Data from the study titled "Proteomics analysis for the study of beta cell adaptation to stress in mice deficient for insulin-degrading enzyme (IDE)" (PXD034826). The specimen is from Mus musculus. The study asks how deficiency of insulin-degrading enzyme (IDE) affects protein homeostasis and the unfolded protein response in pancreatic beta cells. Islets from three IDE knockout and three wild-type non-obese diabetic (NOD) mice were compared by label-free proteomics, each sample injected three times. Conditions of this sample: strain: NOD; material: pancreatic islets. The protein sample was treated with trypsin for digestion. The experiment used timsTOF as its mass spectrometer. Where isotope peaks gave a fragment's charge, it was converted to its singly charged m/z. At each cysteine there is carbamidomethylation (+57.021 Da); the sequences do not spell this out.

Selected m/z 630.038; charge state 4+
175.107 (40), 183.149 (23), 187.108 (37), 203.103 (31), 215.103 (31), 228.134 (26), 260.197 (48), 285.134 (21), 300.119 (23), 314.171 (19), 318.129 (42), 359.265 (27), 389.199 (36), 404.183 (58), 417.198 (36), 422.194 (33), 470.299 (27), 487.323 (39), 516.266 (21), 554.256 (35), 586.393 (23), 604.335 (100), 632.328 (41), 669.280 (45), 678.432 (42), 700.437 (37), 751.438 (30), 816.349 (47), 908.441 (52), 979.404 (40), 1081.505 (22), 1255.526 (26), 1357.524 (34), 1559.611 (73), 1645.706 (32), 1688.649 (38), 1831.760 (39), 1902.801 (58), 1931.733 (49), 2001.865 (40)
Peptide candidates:
1) TTDVVVAGEFDQGSDEENVQVLK with a calcium ion in place of two protons (+37.947 Da) (unlocalised) (0.90)
Precursor neutral mass: 2516.123 Da
Identified fragments: y2 260.197; y3 359.265; y4 487.323; y5 586.393; y6 700.437; y14 1645.706; y16 1831.760; y17 1902.801; y18 2001.865; b2 203.103; b3 318.129; b4 417.198; b5 516.266; b15 1559.611; b16 1688.649; b18 1931.733; y4-NH3 470.299; b3-H2O 300.119; a2 175.107; int(DV-CO) 187.108; int(DV) 215.103; int(VQ) 228.134; int(DVV) 314.171